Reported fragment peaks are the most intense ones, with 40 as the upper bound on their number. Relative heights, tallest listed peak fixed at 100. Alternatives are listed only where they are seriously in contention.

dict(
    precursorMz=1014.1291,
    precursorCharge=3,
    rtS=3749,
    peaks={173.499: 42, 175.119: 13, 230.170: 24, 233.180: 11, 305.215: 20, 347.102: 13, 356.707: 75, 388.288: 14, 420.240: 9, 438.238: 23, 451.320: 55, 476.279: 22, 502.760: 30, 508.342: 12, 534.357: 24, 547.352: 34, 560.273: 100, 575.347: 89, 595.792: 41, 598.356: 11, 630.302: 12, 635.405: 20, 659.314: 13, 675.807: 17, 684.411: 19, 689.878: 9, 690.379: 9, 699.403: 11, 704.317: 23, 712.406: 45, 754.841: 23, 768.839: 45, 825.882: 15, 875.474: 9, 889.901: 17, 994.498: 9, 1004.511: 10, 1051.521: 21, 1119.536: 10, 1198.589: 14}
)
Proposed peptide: (+304.21)-GGGVHYEDAC(+57.02)GELEFGDDETM(+15.99)K(+304.21) (secure, 99%)
Modifications: a TMTpro tag on the N-terminus, carbamidomethylation on C10, oxidation on M21 and a TMTpro tag on K22; Formula: C116[13C]14H196N28[15N]4O47S2; Calculated mass: 3039.3723 Da; Mass error: -2.2 ppm; Explained intensity: 80%; Backbone bonds with an ion: 14 of 21; Protein match: Sodium/calcium exchanger 2 (Slc8a2, P48768); Position in protein: 568-589; Species: Rattus norvegicus; Measured neutral mass: 3039.365 Da; Order not shown by the fragments: G1-G3, L13-E14, F15-E19
Ion assignments:
- b8++, 560.273
- b4, 575.347
- b5++, 356.707
- y1, 451.320
- b5, 712.406
- b12++, 768.839
- b9++, 595.792
- a4, 547.352
- b7++, 502.760
- y2-CH4SO, 534.357
- b11++, 704.317
- b6++, 438.238
- b3, 476.279
- y7-CH4SO, 1051.521
- y3-CH4SO, 635.405
- tag ion, 305.215
- a5, 684.411
- b10++, 675.807
- b14++, 889.901
- y8-CH4SO, 1198.589
- internal DAC(+57.02), 347.102
- y2, 598.356
- y3, 699.403
- b8, 1119.536
- b7, 1004.511
- b6, 875.474
- y6-CH4SO, 994.498

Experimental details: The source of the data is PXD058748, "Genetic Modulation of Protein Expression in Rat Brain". Organism of origin: Rattus norvegicus. Experimental condition: material: whole brain. Digestion protease: trypsin. Measured on Orbitrap Fusion (HCD).